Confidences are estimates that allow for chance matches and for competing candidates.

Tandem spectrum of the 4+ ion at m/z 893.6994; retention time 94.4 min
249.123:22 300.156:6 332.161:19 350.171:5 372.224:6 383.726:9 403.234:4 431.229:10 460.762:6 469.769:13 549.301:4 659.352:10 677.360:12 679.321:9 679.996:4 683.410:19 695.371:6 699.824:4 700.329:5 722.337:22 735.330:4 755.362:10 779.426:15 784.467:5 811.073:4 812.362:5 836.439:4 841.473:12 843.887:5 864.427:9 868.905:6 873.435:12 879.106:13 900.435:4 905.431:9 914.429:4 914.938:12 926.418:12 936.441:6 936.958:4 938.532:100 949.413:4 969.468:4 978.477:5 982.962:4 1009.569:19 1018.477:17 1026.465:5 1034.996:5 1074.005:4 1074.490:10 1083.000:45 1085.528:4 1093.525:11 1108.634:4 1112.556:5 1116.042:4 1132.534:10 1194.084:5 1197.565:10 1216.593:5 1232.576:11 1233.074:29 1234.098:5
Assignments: 372.224 is y4, 683.410 is y7, 841.473 is y9, 938.532 is y10, 469.769 is y10 2+, 1009.569 is y11, 1108.634 is y12, 949.413 is b7, 812.362 is b13 2+, 868.905 is b14 2+, 926.418 is b15 2+, 982.962 is b16 2+, 1018.477 is b17 2+, 679.321 is b17 3+, 1083.000 is b18 2+, 722.337 is b18 3+, 1132.534 is b19 2+, 755.362 is b19 3+, 1232.576 is b21 2+, 383.726 is y8-H2O 2+, 460.762 is y10-H2O 2+, 1074.005 is b18-H2O 2+, 1074.490 is b18-NH3 2+, 300.156 is internal DLA, 1233.074 is b21 2+ iso1
Hits: {"YYDHRVDTEC[Carbamidomethyl]KGVIDLAEVEAVAPGTPTIGAPK": 0.99}
Mods: carbamidomethylation on C10
Cleavages seen: 14 of 32
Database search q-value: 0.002
Observed mass: 3570.768 Da

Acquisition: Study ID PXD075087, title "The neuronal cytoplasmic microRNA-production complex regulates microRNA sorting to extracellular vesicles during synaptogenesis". The origin of the sample is Rattus norvegicus. Sample conditions: material: primary embryonic neurons; time: 7 days in vitro; treatment: TRBP antibody immunoprecipitation. Proteins were subjected to digestion with trypsin. Instrument for these spectra: Q Exactive Plus.